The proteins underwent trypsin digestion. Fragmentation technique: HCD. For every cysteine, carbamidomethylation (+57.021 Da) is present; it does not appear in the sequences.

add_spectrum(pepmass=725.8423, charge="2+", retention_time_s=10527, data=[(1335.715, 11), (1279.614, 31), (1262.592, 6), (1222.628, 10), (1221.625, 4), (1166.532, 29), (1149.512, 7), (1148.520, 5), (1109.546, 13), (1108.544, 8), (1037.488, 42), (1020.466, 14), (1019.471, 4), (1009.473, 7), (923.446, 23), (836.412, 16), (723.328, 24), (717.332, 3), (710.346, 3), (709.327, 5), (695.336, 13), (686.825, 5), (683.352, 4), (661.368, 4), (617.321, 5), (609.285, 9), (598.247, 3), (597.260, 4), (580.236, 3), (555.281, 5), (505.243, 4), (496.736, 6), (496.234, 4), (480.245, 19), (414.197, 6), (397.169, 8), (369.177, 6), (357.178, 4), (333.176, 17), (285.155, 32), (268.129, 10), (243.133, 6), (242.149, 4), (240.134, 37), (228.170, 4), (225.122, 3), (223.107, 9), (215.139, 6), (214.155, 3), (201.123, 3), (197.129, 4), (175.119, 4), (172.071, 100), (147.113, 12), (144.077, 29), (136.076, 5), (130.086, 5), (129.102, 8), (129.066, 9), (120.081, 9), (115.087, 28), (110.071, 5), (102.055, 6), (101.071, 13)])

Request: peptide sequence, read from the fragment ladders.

Neutral mass 1449.670 Da (precursor m/z 725.8423, 2+).

We read the y series from the C-terminus, starting from water plus a proton (19.018):
y1 147.113: +128.095 = K
y? 333.176: +186.063 = a gap consistent with W, or A + D, or E + G
y? 480.245: +147.069 = F
y? 609.285: +129.040 = E
y? 723.328: +114.043 = N
y? 836.412: +113.084 = L/I
y? 923.446: +87.034 = S
y? 1037.488: +114.042 = N
y? 1166.532: +129.044 = E
y? 1279.614: +113.082 = L/I
Step from the last y ion to MH+: 171.06 = a gap consistent with G + N

From the N-terminus, the b series, with one proton (1.007) as its origin:
b? 172.071: +171.064 = a gap consistent with G + N
b? 285.155: +113.084 = L/I
b? 414.197: +129.042 = E

Putting the steps together: [171.064]LENSLNEF[186.063]K. This is not a full sequence. Each L may be isoleucine.

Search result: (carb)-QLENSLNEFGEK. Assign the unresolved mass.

171.064 Da is (carb)-Q, whose residues add up to 171.064.
186.063 Da is GE, whose residues add up to 186.064.
Peptide mass: 1449.674 Da (calculated).

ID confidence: confident, 99%
Fragment annotation: 172.071 [b1+], 1037.488 [y9+], 285.155 [b2+], 1279.614 [y11+], 144.077 [a1+], 1166.532 [y10+], 723.328 [y6+], 923.446 [y8+], 480.245 [y4+], 333.176 [y3+], 836.412 [y7+], 1020.466 [y9-NH3+], 101.071 [immonium Q], 147.113 [y1+], 268.129 [b2-NH3+], 120.081 [immonium F], 609.285 [y5+], 397.169 [b3-NH3+], 129.102 [y1-H2O+], 1149.512 [y10-NH3+], 243.133 [internal LE], 414.197 [b3+], 1262.592 [y11-NH3+], 215.139 [internal LE-CO], 102.055 [immonium E], 130.086 [y1-NH3+], 1148.520 [y10-H2O+], 1019.471 [y9-H2O+], 357.178 [internal LEN], 597.260 [b5-H2O+], 225.122 [internal LE-H2O], 598.247 [b5-NH3+], 717.332 [precursor-NH3++], 710.346 [b6-H2O+], 201.123 [internal SL]